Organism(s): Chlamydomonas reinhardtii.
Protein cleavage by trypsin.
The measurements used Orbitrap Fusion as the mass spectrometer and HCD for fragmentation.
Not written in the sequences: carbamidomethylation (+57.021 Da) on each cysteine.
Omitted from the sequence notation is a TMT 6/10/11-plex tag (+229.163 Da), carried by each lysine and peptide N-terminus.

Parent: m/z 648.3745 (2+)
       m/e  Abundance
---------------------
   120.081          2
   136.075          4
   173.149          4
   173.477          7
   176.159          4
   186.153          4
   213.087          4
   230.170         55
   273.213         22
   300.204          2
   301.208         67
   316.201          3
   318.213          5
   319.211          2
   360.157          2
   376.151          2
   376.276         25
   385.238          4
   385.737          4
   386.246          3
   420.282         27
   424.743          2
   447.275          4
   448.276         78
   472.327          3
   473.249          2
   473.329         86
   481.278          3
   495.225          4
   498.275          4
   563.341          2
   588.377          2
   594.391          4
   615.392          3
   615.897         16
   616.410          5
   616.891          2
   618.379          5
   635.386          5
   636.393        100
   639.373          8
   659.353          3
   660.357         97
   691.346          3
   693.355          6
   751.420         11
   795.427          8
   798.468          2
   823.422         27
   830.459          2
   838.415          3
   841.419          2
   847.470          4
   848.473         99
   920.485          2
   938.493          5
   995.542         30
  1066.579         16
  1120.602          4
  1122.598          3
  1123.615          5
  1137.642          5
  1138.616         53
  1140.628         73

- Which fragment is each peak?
  y(1)+ at 376.276, y(2)+ at 473.329, y(3)+ at 636.393, y(4)+ at 751.420, y(5)+ at 848.473, y(5)++ at 424.743, y(6)+ at 995.542, y(6)++ at 498.275, b(1)+ at 301.208, b(2)+ at 448.276, b(4)+ at 660.357, b(5)+ at 823.422, y(3)-H2O+ at 618.379, y(5)-H2O+ at 830.459, a(1)+ at 273.213, a(2)+ at 420.282, a(5)+ at 795.427, parent-H2O++ at 639.373, int(PD) at 213.087, int(FPD) at 360.157, int(PDY) at 376.151, imm(F) at 120.081, imm(Y) at 136.075, intact tag at 230.170

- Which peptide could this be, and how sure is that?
  AFPDYPK, probability 0.99

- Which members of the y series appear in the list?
  y1, y2, y3, y4, y5 and y6.

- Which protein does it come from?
  Uncharacterized protein (CHLRE_06g268800v5, A0A2K3DN83), residues 1334 to 1340; number of other genes with the same peptide: 1.